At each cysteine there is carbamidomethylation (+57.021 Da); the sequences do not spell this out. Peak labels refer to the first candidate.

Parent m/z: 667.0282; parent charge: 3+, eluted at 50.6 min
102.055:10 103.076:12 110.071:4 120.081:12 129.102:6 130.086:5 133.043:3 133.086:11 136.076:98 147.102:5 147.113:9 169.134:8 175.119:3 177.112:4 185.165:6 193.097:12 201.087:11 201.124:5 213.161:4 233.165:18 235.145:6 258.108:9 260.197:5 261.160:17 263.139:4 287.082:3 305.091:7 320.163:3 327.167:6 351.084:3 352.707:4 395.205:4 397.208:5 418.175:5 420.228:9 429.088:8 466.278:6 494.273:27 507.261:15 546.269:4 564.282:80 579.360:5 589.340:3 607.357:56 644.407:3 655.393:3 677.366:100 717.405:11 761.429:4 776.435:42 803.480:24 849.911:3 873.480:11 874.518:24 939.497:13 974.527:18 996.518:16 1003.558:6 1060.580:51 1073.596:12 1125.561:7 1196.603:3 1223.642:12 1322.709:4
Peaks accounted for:
| m/z | ion |
|---|---|
| 147.11 | y_1 +K |
| 260.20 | y_2 +I |
| 420.23 | y_3 +C |
| 507.26 | y_4 +S |
| 564.28 | y_5 +G |
| 677.37 | y_6 +I |
| 776.44 | y_7 +V |
| 939.50 | y_8 +Y |
| 996.52 | y_9 +G |
| 1125.56 | y_10 +E |
| 1196.60 | y_11 +A |
| 395.21 | b_4 |
| 494.27 | b_5 +V |
| 607.36 | b_6 +I |
| 352.71 | b_7++ +P |
| 803.48 | b_8 +V |
| 874.52 | b_9 +A |
| 1003.56 | b_10 +E |
| 1060.58 | b_11 +G |
| 1223.64 | b_12 +Y |
| 1322.71 | b_13 +V |
| 130.09 | y_1-NH3 |
| 546.27 | y_5-H2O |
| 129.10 | a_2 |
| 466.28 | a_5 |
| 579.36 | a_6 |
| 185.17 | int VI-CO |
| 201.09 | int AE |
| 201.12 | int VT |
| 213.16 | int VI |
| 235.15 | int YV-CO |
| 258.11 | int AEG |
| 263.14 | int YV |
| 287.08 | int GSC-H2O |
| 305.09 | int GSC |
| 320.16 | int GYV |
| 397.21 | int PVAE |
| 418.18 | int IGSC |
| 102.06 | E immonium |
| 110.07 | H immonium |
| 133.04 | C(cam) immonium |
| 136.08 | Y immonium |
Candidates, best first:
1. GVTHVIPVAEGYVIGSCIK	99%
PTMs: only the fixed ones
Chemical formula: C90H147N23O26S
Share of listed intensity explained: 79%
Bonds covered: 15 of 18
Stretches of unproven order: G1-H4

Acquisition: The sample originates from Homo sapiens. Fragment ions were generated by HCD.